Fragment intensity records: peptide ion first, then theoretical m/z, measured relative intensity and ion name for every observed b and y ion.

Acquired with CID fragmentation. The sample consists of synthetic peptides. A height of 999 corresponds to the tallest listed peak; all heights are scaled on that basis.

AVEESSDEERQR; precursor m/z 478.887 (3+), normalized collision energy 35
171.113: 66 (b_2)
175.119: 4 (y_1)
230.143: 1 (y_3++)
294.664: 5 (y_4++)
300.155: 10 (b_3)
303.178: 1 (y_2)
359.186: 6 (y_5++)
416.699: 54 (y_6++)
429.198: 12 (b_4)
459.279: 10 (y_3)
460.215: 27 (y_7++)
503.731: 72 (y_8++)
516.230: 9 (b_5)
568.252: 137 (y_9++)
603.262: 5 (b_6)
630.771: 6 (b_11++)
632.774: 999 (y_10++)
682.308: 13 (y_11++)
717.364: 1 (y_5)
718.289: 2 (b_7)
832.391: 1 (y_6)
847.332: 1 (b_8)

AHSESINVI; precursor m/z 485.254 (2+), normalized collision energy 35
209.103: 2 (b_2)
213.093: 1 (b_4++)
231.170: 33 (y_2)
296.135: 1 (b_3)
313.151: 2 (b_6++)
345.213: 25 (y_3)
370.172: 48 (b_7++)
419.706: 999 (b_8++)
425.178: 8 (b_4)
458.297: 6 (y_4)
512.210: 8 (b_5)
545.329: 2 (y_5)
625.294: 48 (b_6)
674.372: 1 (y_6)
739.337: 183 (b_7)
761.404: 2 (y_7)
838.405: 275 (b_8)

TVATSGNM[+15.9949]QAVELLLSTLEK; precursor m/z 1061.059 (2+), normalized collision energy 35
373.208: 34 (b_4)
389.239: 82 (y_3)
460.240: 21 (b_5)
490.287: 255 (y_4)
517.262: 25 (b_6)
577.319: 860 (y_5)
608.363: 10 (y_11++)
631.305: 30 (b_7)
672.393: 66 (y_12++)
690.403: 871 (y_6)
745.910: 33 (y_13++)
778.340: 84 (b_8)
802.932: 23 (y_14++)
803.487: 692 (y_7)
831.443: 124 (y_15++)
906.399: 87 (b_9)
916.571: 703 (y_8)
925.482: 999 (y_17++)
977.436: 132 (b_10)
1010.535: 60 (y_19++)
1045.614: 817 (y_9)
1076.504: 81 (b_11)
1144.682: 677 (y_10)
1205.547: 97 (b_12)
1215.719: 591 (y_11)
1318.631: 105 (b_13)
1343.778: 421 (y_12)
1431.715: 129 (b_14)
1490.813: 220 (y_13)
1544.799: 100 (b_15)
1604.856: 147 (y_14)
1631.831: 24 (b_16)
1661.878: 328 (y_15)
1732.879: 36 (b_17)
1748.910: 255 (y_16)
1845.963: 5 (b_18)
1849.958: 31 (y_17)
1920.995: 19 (y_18)
1975.005: 5 (b_19)

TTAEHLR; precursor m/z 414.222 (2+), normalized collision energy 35
175.119: 274 (y_1)
203.103: 216 (b_2)
270.624: 26 (b_5++)
274.140: 22 (b_3)
277.656: 31 (y_4++)
288.203: 95 (y_2)
313.174: 605 (y_5++)
327.166: 36 (b_6++)
363.698: 310 (y_6++)
403.182: 99 (b_4)
425.262: 248 (y_3)
540.241: 59 (b_5)
554.305: 259 (y_4)
625.342: 999 (y_5)
653.325: 86 (b_6)
726.389: 24 (y_6)

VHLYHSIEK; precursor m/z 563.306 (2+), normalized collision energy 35
237.135: 420 (b_2)
257.145: 9 (b_4++)
276.155: 24 (y_2)
307.169: 4 (y_5++)
350.219: 284 (b_3)
369.190: 9 (b_6++)
389.239: 71 (y_3)
425.732: 21 (b_7++)
445.243: 22 (y_7++)
476.271: 119 (y_4)
490.253: 109 (b_8++)
513.772: 438 (y_8++)
613.330: 128 (y_5)
650.341: 60 (b_5)
737.373: 23 (b_6)
776.394: 391 (y_6)
850.457: 38 (b_7)
889.478: 999 (y_7)
979.500: 151 (b_8)
1026.537: 4 (y_8)